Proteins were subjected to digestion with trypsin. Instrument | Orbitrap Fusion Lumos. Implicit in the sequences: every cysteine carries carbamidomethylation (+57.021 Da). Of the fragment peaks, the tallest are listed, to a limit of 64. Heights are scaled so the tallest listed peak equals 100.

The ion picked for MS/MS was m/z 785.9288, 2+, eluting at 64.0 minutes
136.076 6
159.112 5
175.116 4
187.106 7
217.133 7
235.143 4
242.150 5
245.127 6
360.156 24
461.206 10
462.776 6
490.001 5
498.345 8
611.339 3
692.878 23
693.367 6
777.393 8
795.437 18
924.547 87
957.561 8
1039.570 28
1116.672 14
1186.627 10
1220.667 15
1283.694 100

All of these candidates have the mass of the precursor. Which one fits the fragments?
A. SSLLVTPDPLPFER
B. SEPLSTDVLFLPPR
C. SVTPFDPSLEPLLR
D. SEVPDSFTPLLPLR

C, sequence SVTPFDPSLEPLLR. Matched ions (b and y): 2 for A, 1 for B, 9 for C and 2 for D.

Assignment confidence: 0.99
Assignments:
  159.11 a2
  175.12 y1
  187.11 b2
  217.13 internal-PF-CO
  245.13 internal-PF
  360.16 internal-PFD
  462.78 y8++
  498.35 y4
  692.88 y12++
  924.55 y8
  1039.57 y9
  1186.63 y10
  1283.69 y11